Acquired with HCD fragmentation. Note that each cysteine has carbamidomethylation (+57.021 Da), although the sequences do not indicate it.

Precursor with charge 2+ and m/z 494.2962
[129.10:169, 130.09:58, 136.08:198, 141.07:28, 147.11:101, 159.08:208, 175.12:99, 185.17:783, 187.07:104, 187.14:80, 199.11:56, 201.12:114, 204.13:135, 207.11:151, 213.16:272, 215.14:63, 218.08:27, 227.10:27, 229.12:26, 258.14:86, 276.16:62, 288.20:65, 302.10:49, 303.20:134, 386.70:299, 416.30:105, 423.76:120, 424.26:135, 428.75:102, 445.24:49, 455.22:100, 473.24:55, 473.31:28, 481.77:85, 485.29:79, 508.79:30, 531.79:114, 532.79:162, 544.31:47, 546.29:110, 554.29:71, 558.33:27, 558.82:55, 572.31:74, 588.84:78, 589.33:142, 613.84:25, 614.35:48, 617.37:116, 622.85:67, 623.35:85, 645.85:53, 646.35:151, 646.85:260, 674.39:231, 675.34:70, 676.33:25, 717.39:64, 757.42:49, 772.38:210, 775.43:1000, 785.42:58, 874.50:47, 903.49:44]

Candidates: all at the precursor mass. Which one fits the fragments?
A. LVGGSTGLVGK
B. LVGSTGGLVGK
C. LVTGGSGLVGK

C, i.e. LVTGGSGLVGK. Looking at matched b and y ions, we get 8 for A, 8 for B and 10 for C.

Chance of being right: 0.99
Peaks accounted for: y9 at 775.43 | a2 at 185.17 | b2 at 213.16 | y8 at 674.39 | TG internal at 159.08 | y1-H2O at 129.10 | y2 at 204.13 | y3 at 303.20 | y7 at 617.37 | VT internal at 201.12 | y10-H2O++ at 428.75 | y1 at 147.11 | VTG internal at 258.14 | precursor-H2O++ at 485.29 | b7 at 572.31 | b7-H2O at 554.29 | y1-NH3 at 130.09 | y9-H2O at 757.42 | a7 at 544.31 | y10 at 874.50 | y5 at 473.31 | TG-H2O internal at 141.07